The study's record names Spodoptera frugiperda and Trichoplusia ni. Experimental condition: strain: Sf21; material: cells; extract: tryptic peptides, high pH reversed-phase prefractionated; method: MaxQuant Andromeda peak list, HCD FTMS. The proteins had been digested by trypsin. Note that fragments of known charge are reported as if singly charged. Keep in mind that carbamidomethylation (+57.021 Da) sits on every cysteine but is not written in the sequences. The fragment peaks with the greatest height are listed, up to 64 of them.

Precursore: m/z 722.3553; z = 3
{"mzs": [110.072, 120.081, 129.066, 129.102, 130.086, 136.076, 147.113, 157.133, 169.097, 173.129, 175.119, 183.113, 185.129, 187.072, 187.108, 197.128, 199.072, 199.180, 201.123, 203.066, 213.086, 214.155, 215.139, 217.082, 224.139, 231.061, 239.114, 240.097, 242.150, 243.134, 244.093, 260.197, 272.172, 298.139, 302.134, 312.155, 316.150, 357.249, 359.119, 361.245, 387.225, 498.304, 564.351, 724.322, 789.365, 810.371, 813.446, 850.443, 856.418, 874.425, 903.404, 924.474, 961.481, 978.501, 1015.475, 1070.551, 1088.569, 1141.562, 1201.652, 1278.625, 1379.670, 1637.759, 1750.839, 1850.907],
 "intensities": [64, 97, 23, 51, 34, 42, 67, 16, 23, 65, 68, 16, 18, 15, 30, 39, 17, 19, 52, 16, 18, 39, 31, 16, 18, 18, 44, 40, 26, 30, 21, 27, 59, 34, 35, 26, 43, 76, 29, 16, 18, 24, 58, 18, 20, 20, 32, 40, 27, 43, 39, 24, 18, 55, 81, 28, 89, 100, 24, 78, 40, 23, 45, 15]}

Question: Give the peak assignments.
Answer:
y9+ 1141.56
y10+ 1278.63
y1+ 175.12
a2+ 173.13
imm H 110.07
y4+ 564.35
y8+ 978.50
b2+ 201.12
y14+ 1750.84
b3+ 316.15
imm Y 136.08
y11+ 1379.67
y7+ 850.44
int. SDV 302.13
b3-H2O+ 298.14
y13+ 1637.76
y13-H2O++ 810.37
y8-NH3+ 961.48
b2-H2O+ 183.11

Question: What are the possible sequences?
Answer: {"ISDVLEETHYQNGDYIIR": 0.99}